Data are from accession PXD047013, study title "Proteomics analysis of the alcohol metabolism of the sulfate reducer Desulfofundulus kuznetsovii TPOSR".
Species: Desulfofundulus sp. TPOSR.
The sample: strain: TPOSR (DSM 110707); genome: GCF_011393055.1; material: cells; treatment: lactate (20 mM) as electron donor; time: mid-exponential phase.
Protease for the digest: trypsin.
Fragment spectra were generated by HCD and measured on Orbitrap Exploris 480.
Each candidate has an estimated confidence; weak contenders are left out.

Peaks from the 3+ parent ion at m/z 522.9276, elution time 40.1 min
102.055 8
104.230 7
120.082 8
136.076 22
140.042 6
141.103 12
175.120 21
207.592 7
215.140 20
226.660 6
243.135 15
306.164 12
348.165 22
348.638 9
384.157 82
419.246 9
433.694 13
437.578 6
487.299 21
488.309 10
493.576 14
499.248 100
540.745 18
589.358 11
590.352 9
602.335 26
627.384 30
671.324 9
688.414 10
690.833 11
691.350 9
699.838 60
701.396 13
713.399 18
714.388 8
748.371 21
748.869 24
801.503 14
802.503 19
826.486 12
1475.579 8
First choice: APGFLQDVVDAQIR + a calcium ion in place of two protons (+37.947 Da) (site open) (prob. 90%)
Fragment assignments: Imm-F 120.082, a_2 141.103, y_1 175.120, y_4 487.299, y_13+++ 499.248, y_5 602.335, y_11++ 671.324, y_12-H2O++ 690.833, y_12++ 699.838, y_6 701.396, y_13++ 748.371, y_13++ iso1 748.869